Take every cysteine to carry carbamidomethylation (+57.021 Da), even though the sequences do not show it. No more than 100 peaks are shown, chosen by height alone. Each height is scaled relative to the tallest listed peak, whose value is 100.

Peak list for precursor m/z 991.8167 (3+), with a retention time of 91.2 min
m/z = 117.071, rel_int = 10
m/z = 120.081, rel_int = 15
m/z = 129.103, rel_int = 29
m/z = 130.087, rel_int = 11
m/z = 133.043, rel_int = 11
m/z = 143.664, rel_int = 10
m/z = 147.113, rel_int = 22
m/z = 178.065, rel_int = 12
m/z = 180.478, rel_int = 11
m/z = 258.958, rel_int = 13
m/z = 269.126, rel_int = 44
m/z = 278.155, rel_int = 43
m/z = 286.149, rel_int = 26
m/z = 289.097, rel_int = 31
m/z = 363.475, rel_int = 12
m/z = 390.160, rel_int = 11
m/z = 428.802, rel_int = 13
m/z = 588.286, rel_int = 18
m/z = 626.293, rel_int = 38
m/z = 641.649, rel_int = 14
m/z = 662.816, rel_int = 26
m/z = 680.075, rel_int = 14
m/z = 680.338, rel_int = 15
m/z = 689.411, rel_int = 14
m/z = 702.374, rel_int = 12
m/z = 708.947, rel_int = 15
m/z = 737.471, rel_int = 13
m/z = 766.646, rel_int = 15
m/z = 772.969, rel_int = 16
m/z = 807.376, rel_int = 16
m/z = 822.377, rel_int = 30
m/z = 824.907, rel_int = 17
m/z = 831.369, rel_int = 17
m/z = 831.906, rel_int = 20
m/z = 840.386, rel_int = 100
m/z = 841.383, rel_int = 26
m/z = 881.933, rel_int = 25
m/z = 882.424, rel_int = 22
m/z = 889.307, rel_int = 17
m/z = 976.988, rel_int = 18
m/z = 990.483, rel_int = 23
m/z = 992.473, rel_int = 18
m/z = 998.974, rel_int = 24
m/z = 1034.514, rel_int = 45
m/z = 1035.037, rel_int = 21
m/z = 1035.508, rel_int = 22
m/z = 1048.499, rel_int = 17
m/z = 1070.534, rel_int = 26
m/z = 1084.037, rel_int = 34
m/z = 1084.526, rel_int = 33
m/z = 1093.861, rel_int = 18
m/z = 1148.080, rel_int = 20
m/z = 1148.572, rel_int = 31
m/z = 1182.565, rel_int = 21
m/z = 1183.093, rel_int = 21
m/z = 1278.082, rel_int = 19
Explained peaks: immonium F = 120.081 | y1-H2O = 129.103 | y1-NH3 = 130.087 | immonium C(cam) = 133.043 | y1 = 147.113 | b2-NH3 = 269.126 | y2 = 278.155 | b2 = 286.149 | QC internal = 289.097 | b5 = 626.293 | b11²⁺ = 662.816 | y6 = 807.376 | b7-H2O = 822.377 | b14²⁺ = 824.907 | b7 = 840.386 | b7 13C = 841.383 | b15²⁺ = 881.933 | b17²⁺ = 998.974 | b18²⁺ = 1048.499 | b19²⁺ = 1084.037 | b20²⁺ = 1148.080 | b20²⁺ 13C = 1148.572
Call: ERPQDVDQREAPLNNFSVAQCQLMK
Match probability: 0.99
Alternative assignments: nothing close
Monoisotopic mass: 2972.4233 Da | Mass error: +1.7 ppm | Backbone bonds with an ion: 12 of 24 | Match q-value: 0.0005 | Species: Homo sapiens | Measured neutral mass: 2972.428 Da | Stretches of unproven order: E1-R2, P3-D5, V6-D7, Q8-A11, P12-N14, F16-S17, C21-L23

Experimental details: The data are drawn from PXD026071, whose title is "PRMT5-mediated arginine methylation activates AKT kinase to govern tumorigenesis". The biological material was derived from Homo sapiens. Sample conditions: strain: HEK293T; material: cells; genotype: HA-AKT1 overexpression; time: 48 h post transfection; extract: HA immunoprecipitation, AKT1 gel band. The protease used was trypsin. Acquired on Orbitrap Fusion Lumos with HCD.